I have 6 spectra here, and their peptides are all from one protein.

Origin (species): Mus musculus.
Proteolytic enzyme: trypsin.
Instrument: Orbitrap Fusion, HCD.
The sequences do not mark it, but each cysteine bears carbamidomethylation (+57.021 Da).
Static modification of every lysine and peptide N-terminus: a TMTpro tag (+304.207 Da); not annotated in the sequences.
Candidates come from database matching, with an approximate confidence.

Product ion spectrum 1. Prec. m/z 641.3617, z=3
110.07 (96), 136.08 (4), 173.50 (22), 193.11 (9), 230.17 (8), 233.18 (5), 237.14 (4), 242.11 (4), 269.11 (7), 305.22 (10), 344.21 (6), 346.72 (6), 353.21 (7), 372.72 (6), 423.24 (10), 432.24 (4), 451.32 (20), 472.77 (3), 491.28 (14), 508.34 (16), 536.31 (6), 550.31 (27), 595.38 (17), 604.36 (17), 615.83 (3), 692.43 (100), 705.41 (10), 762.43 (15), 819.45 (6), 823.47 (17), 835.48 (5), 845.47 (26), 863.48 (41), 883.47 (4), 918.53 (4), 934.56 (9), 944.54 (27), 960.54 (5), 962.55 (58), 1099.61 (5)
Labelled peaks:
- imm(H), 110.07
- internal-VH, 237.14
- internal-PSG, 242.11
- internal-HM, 269.11
- intact tag, 305.22
- y4^2, 346.72
- y1, 451.32
- b2, 491.28
- y2, 508.34
- b8^2, 550.31
- y3, 595.38
- b3, 604.36
- b9^2, 615.83
- y4, 692.43
- b4, 705.41
- b5, 762.43
- y5, 823.47
- a6, 835.48
- b6-H2O, 845.47
- b6, 863.48
- a7, 934.56
- b7-H2O, 944.54
- y6, 960.54
- b7, 962.55
- b8, 1099.61
Plausible peptides:
- GEITGTVHMPSGK (0.99)

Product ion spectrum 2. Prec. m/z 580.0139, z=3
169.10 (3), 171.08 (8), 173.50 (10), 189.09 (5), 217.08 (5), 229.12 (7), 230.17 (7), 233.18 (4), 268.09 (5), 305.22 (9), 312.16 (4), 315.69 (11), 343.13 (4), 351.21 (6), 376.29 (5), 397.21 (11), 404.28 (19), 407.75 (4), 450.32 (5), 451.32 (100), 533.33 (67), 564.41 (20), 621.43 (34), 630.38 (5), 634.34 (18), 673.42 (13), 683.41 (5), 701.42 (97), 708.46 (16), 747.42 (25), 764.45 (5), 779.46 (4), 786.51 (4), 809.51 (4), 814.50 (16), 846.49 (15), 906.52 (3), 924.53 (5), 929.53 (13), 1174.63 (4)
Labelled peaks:
- internal-PA, 169.10
- internal-TS-H2O, 171.08
- internal-TS, 189.09
- internal-DT, 217.08
- internal-ID, 229.12
- intact tag, 305.22
- a1, 376.29
- internal-PAID, 397.21
- b1, 404.28
- y1, 451.32
- b2, 533.33
- y2, 564.41
- y3, 621.43
- b3, 630.38
- a4, 673.42
- b4-H2O, 683.41
- b4, 701.42
- y4, 708.46
- a5, 786.51
- y5, 809.51
- b5, 814.50
- y6-H2O, 906.52
- y6, 924.53
- b6, 929.53
- b9, 1174.63
Plausible peptides:
- VEPAIDTSGIK (0.99)

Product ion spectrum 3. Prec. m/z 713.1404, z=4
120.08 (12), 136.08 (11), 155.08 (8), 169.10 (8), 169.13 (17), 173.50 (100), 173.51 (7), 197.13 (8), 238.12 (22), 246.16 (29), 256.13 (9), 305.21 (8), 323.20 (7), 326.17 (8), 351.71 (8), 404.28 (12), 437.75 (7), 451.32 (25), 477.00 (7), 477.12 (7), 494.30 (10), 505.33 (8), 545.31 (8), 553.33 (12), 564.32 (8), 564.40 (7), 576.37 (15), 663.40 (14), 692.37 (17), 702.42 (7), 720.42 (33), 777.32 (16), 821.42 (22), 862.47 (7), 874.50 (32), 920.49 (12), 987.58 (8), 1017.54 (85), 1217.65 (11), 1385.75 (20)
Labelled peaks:
- imm(F), 120.08
- imm(Y), 136.08
- internal-GP, 155.08
- internal-PA, 169.10
- internal-VP-CO, 169.13
- internal-VP, 197.13
- internal-PAS-H2O, 238.12
- y2, 246.16
- internal-PAS, 256.13
- intact tag, 305.21
- internal-PVE, 326.17
- b1, 404.28
- b2, 505.33
- y5, 545.31
- b3, 576.37
- b4, 663.40
- y6, 692.37
- b5-H2O, 702.42
- b5, 720.42
- y7, 821.42
- b7, 874.50
- y8, 920.49
- b8, 987.58
- y9, 1017.54
- y11, 1217.65
- y13, 1385.75
Plausible peptides:
- VTASGPGLSAYGVPASLPVEFAIDAR (0.99)

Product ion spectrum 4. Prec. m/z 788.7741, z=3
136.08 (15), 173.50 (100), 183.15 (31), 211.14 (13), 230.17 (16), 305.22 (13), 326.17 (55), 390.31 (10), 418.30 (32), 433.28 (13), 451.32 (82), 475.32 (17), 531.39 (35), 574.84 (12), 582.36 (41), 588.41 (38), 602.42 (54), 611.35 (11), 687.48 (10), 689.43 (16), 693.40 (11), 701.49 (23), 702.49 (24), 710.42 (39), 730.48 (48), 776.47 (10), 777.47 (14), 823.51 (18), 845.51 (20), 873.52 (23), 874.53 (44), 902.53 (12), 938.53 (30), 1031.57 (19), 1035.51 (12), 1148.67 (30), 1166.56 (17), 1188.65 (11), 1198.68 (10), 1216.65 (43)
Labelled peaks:
- internal-PI-CO, 183.15
- internal-PI, 211.14
- intact tag, 305.22
- internal-PID, 326.17
- a1, 390.31
- b1, 418.30
- y1, 451.32
- b2, 531.39
- y7^2, 574.84
- y2, 582.36
- b3, 602.42
- y3-NH3, 693.40
- y3, 710.42
- b4, 730.48
- y4, 823.51
- b5, 845.51
- b6, 902.53
- y5, 938.53
- b7, 1031.57
- y7, 1148.67
- a9, 1188.65
- b9, 1216.65
Plausible peptides:
- ILAQDGEGQPIDIQMK (0.99)
Further peaks fit a co-eluting peptide: GLLLPPPMK (2+, m/z 787.50): b2 475.32, b3 588.41, b4 701.49, y4 776.47, y5 873.52

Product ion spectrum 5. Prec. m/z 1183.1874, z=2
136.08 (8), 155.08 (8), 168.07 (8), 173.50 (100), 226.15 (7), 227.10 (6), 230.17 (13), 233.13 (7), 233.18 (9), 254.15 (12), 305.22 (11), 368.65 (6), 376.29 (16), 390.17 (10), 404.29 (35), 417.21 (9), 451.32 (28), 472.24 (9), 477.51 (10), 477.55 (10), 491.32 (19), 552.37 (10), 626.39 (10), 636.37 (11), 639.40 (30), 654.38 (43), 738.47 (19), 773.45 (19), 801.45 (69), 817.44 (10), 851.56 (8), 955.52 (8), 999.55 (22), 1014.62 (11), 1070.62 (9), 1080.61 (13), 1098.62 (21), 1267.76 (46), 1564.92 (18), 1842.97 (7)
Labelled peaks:
- imm(Y), 136.08
- internal-PG, 155.08
- internal-VPG, 254.15
- intact tag, 305.22
- a1, 376.29
- b1, 404.29
- internal-PGVY, 417.21
- y1, 451.32
- b2, 491.32
- y2, 552.37
- a3, 626.39
- b3-H2O, 636.37
- y3, 639.40
- b3, 654.38
- y4, 738.47
- a4, 773.45
- b4, 801.45
- y5, 851.56
- b6, 999.55
- y6, 1014.62
- a7, 1070.62
- b7-H2O, 1080.61
- b7, 1098.62
- y9, 1267.76
- y12, 1564.92
Plausible peptides:
- VSYFPTVPGVYIVSTK (0.99)

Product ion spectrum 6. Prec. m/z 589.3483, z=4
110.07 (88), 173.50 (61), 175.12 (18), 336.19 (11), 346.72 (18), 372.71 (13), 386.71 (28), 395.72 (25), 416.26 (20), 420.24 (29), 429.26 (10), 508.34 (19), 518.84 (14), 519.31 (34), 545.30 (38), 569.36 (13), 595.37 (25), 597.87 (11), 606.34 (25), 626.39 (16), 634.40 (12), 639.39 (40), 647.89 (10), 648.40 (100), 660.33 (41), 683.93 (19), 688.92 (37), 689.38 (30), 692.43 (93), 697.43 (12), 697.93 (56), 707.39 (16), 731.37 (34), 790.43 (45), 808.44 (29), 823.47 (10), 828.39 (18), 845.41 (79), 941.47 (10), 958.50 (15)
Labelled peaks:
- imm(H), 110.07
- y4^2, 346.72
- y2, 508.34
- b4^2, 518.84
- b5^2, 569.36
- y3, 595.37
- b6^2, 597.87
- b7-H2O^2, 639.39
- b7^2, 648.40
- b8-H2O^2, 688.92
- y4, 692.43
- b8^2, 697.93
- y11-H2O^2, 707.39
- y5, 823.47
Plausible peptides:
- KGEITGTVHMPSGK (0.99)

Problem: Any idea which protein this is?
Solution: Filamin-B (Flnb, Q80X90).